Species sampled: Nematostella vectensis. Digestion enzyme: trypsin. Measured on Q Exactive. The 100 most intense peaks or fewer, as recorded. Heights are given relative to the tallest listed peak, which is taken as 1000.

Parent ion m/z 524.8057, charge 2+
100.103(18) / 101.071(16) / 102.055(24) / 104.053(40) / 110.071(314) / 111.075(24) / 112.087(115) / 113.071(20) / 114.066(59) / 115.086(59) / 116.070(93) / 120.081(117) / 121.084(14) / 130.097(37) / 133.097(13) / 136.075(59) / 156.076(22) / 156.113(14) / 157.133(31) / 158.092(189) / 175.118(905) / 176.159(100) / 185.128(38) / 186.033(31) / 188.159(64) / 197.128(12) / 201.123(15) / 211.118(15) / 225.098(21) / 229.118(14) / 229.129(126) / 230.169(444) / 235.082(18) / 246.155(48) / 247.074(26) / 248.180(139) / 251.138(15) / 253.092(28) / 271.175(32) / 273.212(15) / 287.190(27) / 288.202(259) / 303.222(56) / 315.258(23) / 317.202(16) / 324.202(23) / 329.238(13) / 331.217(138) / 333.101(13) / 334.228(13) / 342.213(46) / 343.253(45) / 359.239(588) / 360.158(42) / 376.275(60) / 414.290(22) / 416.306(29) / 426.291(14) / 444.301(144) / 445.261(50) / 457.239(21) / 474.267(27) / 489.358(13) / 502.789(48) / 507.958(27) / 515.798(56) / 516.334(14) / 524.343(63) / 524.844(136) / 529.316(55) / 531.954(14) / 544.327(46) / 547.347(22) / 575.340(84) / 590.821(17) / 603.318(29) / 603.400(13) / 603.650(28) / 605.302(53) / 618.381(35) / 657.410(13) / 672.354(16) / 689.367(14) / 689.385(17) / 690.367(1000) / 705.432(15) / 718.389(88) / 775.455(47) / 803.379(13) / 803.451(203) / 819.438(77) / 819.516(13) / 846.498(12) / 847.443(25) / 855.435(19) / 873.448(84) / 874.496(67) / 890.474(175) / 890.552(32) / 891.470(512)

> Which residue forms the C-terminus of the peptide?
Arginine, written R.

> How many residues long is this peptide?
Residues: 7.

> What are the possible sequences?
(+229.16)-TLMDLAR
Confidence: high

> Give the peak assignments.
b4 690.367
y1 175.118
y3 359.239
whole tag 230.169
b5 803.451
y1-17 158.092
b2 444.301
b1 331.217
y2-17 229.129
Imm-R-17 112.087
y6 718.389
b3 575.340
a1 303.222
parent-18(2+) 515.798
y5 605.302
y2 246.155
a5 775.455
y3-17 342.213
internal LMD 360.158
Imm-M 104.053
internal LA 185.128
internal LA-28 157.133
a2 416.306
y4 474.267
internal MD 247.074
a3 547.347
y4-17 457.239
b4-18 672.354
internal DL-28 201.123
b2-18 426.291
internal DL 229.118

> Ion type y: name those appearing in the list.
y1, y2, y3, y4, y5 and y6.

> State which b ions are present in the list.
b1, b2, b3, b4 and b5.

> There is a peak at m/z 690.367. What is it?
Peak at m/z 690.367, assigned b4: the first 4 residues (TLMD), charge 1+.